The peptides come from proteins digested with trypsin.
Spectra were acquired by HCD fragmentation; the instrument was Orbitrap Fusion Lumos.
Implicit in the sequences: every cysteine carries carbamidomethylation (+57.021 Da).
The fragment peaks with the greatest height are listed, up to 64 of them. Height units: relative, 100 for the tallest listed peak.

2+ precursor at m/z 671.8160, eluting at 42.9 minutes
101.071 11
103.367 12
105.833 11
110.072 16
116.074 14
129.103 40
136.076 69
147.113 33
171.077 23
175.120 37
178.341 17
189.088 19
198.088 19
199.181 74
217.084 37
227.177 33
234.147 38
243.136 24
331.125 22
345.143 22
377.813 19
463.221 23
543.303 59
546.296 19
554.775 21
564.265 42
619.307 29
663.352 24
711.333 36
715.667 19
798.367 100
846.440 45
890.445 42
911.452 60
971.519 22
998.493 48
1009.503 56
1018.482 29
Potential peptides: {"TDQSLSFTNDSK": "high"}
Molecular formula: C55H87N15O24 | Mass error: +9.4 ppm | Neutral mass: 1341.617 Da
Assignments: 101.07 immonium Q, 129.10 y1-H2O, 147.11 y1, 189.09 a2, 217.08 b2, 234.15 y2, 331.13 int(DQS), 345.14 b3, 463.22 y4, 554.78 y10-H2O^2+, 564.27 y5, 711.33 y6, 798.37 y7, 911.45 y8, 998.49 y9